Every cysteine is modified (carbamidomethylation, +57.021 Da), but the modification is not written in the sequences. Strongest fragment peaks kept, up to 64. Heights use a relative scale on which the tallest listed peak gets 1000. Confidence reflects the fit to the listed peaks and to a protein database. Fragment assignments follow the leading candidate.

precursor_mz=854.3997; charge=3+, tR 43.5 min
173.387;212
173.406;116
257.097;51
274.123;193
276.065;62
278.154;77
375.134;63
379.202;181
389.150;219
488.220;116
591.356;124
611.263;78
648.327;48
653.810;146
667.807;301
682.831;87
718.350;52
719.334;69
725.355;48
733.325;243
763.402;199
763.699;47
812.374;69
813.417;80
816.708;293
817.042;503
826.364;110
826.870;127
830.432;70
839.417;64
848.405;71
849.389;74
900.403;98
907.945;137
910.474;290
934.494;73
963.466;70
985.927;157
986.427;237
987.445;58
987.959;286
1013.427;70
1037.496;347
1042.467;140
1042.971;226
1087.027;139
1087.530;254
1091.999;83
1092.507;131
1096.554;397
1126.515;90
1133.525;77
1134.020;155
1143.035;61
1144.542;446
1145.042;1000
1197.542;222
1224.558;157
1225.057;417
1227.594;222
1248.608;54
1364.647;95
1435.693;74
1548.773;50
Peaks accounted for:
| m/z | ion |
|---|---|
| 1145.042 | y19^2+i |
| 817.042 | y20^3+i |
| 1144.542 | y19^2 |
| 1225.057 | y20^2+i |
| 1096.554 | y9 |
| 1037.496 | y17^2 |
| 667.807 | b11^2 |
| 816.708 | y20^3 |
| 910.474 | y8 |
| 987.959 | y16^2 |
| 1087.530 | y18^2+i |
| 733.325 | b12^2 |
| 986.427 | b16^2+i |
| 1042.971 | b17^2+i |
| 1227.594 | y10 |
| 1197.542 | b10 |
| 389.150 | b3 |
| 763.402 | y7 |
| 274.123 | b2 |
| 379.202 | y3 |
| 1224.558 | y20^2 |
| 985.927 | b16^2 |
| 1134.020 | b19-H2O^2+i |
| 1042.467 | b17^2 |
| 1087.027 | y18^2 |
| 907.945 | y15^2 |
| 1092.507 | b18^2+i |
| 826.870 | b13^2+i |
| 591.356 | y5 |
| 488.220 | b4 |
| 826.364 | b13^2 |
| 1364.647 | y11 |
| 1126.515 | b9 |
| 682.831 | y11^2 |
| 1091.999 | b18^2 |
| 278.154 | y2 |
| 1133.525 | b19-H2O^2 |
| 1435.693 | y12 |
| 848.405 | prec-H2O^3 |
| 1013.427 | b8 |
| 839.417 | y14^2 |
| 375.134 | internal CDV |
| 276.065 | internal CD |
| 718.350 | y12^2 |
| 1548.773 | y13 |
Rank 1: ICDVVCHEIAHMWFGDLVTMK (confidence 99%)
PTMs: only the fixed ones; Molecular formula: C113H173N29O31S4; Calculated monoisotopic mass: 2560.1735 Da; Bonds covered: 18 of 20; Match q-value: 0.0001; Protein match: Aminopeptidase (pepN, A0A0D8FXE1); Location: 295-315; Taxon: Ferrimicrobium acidiphilum; Precursor neutral mass: 2560.177 Da; Residues whose order the peaks leave open: G15-D16, M20-K21

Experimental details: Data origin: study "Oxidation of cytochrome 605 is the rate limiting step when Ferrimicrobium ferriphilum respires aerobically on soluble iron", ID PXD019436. organism=Ferrimicrobium acidiphilum DSM 19497. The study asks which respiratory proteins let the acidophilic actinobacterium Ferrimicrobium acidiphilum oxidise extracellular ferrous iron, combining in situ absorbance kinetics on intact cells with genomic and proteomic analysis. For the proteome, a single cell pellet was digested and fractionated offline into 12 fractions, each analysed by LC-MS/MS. Experimental condition: run type: fraction series; strain: DSM 19497; material: cells; fraction: basic reverse phase fraction 04. The enzyme used for digestion was trypsin. MS instrument: Orbitrap Fusion | fragmentation: HCD.